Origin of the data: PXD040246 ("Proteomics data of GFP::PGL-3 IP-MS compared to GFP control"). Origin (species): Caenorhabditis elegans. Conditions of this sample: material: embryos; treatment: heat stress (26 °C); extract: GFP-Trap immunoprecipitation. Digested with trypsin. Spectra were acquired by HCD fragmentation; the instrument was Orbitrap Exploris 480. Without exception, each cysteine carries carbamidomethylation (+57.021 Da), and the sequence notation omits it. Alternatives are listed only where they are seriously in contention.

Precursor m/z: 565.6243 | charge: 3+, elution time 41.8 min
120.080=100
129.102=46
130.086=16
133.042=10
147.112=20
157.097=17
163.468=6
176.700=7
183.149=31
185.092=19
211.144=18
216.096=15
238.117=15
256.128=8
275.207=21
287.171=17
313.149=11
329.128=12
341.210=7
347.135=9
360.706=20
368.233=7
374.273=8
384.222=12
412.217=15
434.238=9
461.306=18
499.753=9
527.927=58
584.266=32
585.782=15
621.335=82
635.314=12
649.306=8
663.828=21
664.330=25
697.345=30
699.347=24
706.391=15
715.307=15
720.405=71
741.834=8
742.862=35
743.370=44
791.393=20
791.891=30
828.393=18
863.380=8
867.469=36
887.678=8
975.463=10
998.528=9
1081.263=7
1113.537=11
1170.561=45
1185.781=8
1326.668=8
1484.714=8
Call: LPSAGVGDMFVCSVKK
Est. probability: 0.99
Other contenders: nothing close
Modified residues: only the fixed ones
Chemical formula: C74H123N19O22S2
Calculated mass: 1693.8531 Da
Mass error: -1.2 ppm
Backbone bonds with an ion: 15 of 15
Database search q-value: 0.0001
Organism: Caenorhabditis elegans
Ion assignments: F immonium (120.080), y1-H2O (129.102), y1-NH3 (130.086), C(cam) immonium (133.042), y1 (147.112), int GV (157.097), a2 (183.149), int PS (185.092), b2 (211.144), int SAG (216.096), int PSA-H2O (238.117), int PSA (256.128), y2 (275.207), int PSAG (313.149), int VCS-H2O (329.128), int VCS (347.135), y6++ (360.706), y3 (374.273), int PSAGV (412.217), y7++ (434.238), y4 (461.306), y8++ (499.753), y15+++ (527.927), y10++ (585.782), y5 (621.335), y11++ (635.314), y12++ (663.828), y12++ 13C (664.330), b8 (697.345), y13++ (699.347), y6 (720.405), y14++ (742.862), y14++ 13C (743.370), y15++ (791.393), y15++ 13C (791.891), b9 (828.393), y7 (867.469), b10 (975.463), y8 (998.528), y9 (1113.537), y10 (1170.561), y12 (1326.668), y14 (1484.714)